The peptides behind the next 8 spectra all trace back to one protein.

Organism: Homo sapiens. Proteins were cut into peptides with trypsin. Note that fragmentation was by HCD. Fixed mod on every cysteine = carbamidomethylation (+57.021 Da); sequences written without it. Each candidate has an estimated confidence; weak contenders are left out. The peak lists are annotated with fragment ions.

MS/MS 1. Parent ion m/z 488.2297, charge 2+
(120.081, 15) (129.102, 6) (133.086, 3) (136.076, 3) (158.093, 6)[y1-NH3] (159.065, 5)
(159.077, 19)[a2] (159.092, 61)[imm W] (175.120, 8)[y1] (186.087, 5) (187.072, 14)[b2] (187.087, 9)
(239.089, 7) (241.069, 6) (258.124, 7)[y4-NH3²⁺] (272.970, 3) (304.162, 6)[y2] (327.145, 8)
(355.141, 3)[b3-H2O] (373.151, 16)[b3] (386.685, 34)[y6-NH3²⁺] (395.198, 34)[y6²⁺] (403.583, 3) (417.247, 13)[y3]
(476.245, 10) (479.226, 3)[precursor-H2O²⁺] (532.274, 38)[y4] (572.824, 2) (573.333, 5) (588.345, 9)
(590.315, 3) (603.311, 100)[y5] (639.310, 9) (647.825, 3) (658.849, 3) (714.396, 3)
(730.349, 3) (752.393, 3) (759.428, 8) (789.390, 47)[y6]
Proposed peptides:
1. N[Deamidated]AWADIER: 0.99

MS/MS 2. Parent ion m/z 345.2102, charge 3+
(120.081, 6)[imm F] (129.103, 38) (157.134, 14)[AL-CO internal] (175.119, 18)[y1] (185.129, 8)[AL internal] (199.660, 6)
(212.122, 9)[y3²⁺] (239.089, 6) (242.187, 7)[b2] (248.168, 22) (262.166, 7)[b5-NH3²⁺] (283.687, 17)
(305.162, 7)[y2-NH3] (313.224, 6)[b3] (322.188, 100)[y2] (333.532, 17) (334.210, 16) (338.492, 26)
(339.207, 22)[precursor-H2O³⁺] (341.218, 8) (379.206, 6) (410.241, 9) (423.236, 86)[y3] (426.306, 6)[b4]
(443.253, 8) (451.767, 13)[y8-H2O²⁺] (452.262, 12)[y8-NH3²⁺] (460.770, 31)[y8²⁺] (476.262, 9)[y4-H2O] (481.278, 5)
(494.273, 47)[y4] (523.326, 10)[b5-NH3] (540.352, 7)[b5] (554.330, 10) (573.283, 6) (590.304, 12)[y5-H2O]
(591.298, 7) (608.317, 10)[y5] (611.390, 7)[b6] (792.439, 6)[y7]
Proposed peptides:
1. LKALNATFR: 0.99

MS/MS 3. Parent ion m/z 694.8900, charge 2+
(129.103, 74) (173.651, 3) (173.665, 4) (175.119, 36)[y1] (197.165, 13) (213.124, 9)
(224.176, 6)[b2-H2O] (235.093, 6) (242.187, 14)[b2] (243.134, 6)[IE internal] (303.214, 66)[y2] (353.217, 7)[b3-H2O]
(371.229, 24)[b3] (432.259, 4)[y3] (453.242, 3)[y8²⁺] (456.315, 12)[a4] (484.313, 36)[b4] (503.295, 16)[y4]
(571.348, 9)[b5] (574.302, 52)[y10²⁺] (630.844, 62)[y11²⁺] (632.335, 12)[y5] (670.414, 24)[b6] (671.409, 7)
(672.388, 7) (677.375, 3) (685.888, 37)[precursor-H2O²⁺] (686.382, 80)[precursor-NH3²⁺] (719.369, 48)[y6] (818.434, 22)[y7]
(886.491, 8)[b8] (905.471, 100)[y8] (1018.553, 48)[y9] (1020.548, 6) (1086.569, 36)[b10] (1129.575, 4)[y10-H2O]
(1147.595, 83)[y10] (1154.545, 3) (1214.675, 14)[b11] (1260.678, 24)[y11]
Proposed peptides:
1. KIEISVSEAEKR: 0.99

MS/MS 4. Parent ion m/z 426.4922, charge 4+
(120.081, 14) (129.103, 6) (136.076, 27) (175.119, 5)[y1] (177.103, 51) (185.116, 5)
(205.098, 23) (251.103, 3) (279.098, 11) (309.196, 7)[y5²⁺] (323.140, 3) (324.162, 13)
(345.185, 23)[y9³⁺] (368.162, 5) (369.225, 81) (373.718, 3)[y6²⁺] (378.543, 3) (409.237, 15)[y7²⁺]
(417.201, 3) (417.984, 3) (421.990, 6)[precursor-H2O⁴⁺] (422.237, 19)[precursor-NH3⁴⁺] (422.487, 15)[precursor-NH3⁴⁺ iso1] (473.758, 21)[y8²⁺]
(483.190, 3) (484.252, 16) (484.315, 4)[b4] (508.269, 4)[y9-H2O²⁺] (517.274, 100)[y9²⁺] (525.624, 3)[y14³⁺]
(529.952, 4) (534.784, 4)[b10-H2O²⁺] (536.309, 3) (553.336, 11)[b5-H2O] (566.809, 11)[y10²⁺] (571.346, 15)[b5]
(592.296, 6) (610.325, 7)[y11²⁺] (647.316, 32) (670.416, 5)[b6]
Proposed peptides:
1. KIEISVSEAEKRTGR: 0.99

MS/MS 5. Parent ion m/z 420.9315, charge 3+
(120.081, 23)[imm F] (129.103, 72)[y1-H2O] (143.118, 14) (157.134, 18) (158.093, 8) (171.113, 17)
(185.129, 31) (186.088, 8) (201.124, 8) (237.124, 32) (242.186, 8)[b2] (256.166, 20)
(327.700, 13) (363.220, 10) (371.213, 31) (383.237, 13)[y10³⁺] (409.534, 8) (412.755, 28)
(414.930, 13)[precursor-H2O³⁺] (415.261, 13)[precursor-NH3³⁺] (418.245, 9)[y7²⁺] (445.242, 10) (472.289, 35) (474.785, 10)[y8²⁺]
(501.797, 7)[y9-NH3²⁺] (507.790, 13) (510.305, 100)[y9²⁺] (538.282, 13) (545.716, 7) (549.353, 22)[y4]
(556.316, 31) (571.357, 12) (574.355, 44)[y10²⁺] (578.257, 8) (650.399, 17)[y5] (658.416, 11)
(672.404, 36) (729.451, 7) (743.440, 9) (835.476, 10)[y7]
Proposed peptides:
1. LKALNATFRVK: 0.99

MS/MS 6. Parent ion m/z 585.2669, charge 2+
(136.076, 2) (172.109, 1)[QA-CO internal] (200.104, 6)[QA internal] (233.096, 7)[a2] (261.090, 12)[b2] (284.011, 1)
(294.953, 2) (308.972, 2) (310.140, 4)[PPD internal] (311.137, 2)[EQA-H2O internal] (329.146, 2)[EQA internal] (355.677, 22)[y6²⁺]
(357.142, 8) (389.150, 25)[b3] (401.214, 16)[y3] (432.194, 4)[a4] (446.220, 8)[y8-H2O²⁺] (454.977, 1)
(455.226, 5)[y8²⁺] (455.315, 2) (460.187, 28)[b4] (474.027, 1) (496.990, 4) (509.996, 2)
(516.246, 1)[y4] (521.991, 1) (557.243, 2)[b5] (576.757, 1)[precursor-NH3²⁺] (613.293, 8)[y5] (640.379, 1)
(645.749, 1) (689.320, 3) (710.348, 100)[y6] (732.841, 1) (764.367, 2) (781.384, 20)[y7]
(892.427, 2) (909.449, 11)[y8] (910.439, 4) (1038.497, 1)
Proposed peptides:
1. MEQAPPDPER: 0.99

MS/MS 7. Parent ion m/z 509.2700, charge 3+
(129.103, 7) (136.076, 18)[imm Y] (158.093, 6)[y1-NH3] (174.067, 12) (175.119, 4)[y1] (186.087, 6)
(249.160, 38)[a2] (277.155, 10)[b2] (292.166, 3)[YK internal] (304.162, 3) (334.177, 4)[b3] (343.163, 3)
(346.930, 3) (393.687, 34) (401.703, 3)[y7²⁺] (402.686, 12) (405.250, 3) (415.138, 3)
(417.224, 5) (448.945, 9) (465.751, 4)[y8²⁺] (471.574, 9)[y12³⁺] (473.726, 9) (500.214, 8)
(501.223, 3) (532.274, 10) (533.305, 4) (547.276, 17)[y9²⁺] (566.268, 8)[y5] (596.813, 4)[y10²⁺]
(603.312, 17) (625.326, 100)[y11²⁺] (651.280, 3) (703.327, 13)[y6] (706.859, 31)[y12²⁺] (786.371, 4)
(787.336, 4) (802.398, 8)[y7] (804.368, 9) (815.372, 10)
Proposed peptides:
1. LYGVYKVHGNYGR: 0.99

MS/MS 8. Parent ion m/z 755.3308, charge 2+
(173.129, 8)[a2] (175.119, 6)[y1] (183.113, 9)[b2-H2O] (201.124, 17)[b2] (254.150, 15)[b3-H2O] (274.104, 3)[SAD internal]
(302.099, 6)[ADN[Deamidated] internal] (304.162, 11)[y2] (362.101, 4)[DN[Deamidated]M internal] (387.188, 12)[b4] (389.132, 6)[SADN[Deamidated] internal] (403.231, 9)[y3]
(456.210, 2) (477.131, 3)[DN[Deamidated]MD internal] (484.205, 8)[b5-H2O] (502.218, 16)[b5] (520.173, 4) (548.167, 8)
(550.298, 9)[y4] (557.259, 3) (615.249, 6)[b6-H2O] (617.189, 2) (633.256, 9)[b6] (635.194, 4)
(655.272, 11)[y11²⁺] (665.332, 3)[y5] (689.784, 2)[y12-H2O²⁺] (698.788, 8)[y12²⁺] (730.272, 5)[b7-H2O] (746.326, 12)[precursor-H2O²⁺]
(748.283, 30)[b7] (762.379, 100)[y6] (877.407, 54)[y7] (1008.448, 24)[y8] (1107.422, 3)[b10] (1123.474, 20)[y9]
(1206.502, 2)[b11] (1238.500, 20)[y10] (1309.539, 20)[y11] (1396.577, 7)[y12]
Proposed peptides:
1. LSADN[Deamidated]MDPDFVER: 0.99

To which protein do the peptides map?
Sorting nexin-4 (SNX4, O95219).

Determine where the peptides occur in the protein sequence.
MEQAPPDPER (1-10), KIEISVSEAEKR (57-68), KIEISVSEAEKRTGR (57-71), LSADNMDPDFVER (141-153), LKALNATFR (204-212), LKALNATFRVK (204-214), LYGVYKVHGNYGR (248-260), NAWADIER (402-409).

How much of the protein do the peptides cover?
covered=70; length=450 residues; coverage=16%